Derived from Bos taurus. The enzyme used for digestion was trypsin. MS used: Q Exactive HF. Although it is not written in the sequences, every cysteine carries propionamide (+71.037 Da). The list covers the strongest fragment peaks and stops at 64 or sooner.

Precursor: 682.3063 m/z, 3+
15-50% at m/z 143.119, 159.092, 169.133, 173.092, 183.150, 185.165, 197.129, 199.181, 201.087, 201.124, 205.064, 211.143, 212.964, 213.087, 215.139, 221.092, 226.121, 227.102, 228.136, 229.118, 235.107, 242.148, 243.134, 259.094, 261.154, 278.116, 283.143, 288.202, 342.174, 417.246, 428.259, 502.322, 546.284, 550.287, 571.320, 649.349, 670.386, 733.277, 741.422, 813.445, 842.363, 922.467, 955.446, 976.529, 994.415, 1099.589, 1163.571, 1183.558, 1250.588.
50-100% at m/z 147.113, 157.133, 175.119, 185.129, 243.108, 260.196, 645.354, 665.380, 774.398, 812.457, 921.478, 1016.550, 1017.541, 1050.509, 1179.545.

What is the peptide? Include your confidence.
YGGEGAESMM[Oxidation]GFFYELLK 90%; or YGGEGAESM[Oxidation]MGFFYELLK 5%
These differ only in where the modification sits.

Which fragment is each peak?
y1 = 147.113, b2 = 221.092, y2 = 260.196, b3 = 278.116, y4 = 502.322, y5 = 665.380, b8-H2O = 733.277, y6 = 812.457, y8 = 1016.550, y9-CH4SO = 1099.589, y9 = 1163.571
Probably mixed in: IAEEFEVELER, charge 2, m/z 682.34; its peaks: y1 = 175.119, b2 = 185.129, y3 = 417.246, y4 = 546.284, y5 = 645.354, y6 = 774.398, y8 = 1050.509, y9 = 1179.545, y10 = 1250.588